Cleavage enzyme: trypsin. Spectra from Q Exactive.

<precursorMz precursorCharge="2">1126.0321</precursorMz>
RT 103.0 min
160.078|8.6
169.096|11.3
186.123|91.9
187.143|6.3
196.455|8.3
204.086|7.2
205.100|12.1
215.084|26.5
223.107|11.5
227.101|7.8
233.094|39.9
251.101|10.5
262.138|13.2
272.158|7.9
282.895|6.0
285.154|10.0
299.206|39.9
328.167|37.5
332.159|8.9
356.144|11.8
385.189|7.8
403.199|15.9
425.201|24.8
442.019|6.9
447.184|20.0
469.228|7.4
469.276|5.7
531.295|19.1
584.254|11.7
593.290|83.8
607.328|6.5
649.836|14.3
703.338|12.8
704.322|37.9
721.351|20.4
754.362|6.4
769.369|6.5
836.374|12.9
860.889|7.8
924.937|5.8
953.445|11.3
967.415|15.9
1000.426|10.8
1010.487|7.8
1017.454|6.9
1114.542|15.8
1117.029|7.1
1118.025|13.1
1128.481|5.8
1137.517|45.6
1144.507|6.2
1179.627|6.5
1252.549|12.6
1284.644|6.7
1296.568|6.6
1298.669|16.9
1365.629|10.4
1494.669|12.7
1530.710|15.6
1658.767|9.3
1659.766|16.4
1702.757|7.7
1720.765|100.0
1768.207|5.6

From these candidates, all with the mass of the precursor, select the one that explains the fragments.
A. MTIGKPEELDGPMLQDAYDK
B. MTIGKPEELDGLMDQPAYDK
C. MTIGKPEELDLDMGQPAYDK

Answer: B (MTIGKPEELDGLMDQPAYDK).

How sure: firm, 99%
Peak labels:
m/z 169.096: internal PA
m/z 186.123: internal GK
m/z 205.100: a2
m/z 215.084: b2-H2O
m/z 227.101: internal PE
m/z 233.094: b2
m/z 262.138: y2
m/z 272.158: internal TIG
m/z 299.206: internal IGK
m/z 328.167: b3-H2O
m/z 332.159: internal PAY
m/z 356.144: internal PEE
m/z 385.189: b4-H2O
m/z 403.199: b4
m/z 425.201: y3
m/z 447.184: internal PAYD
m/z 469.228: internal PEEL
m/z 531.295: b5
m/z 584.254: internal PEELD
m/z 593.290: y5
m/z 703.338: y6-H2O
m/z 704.322: y6-NH3
m/z 721.351: y6
m/z 836.374: y7
m/z 860.889: y15^2
m/z 924.937: y16^2
m/z 953.445: y17^2
m/z 967.415: y8
m/z 1114.542: b10
m/z 1117.029: parent-H2O^2
m/z 1137.517: y10
m/z 1252.549: y11
m/z 1284.644: b12
m/z 1365.629: y12
m/z 1494.669: y13
m/z 1530.710: b14
m/z 1658.767: b15
m/z 1659.766: b15 M+1
m/z 1702.757: y15-H2O
m/z 1720.765: y15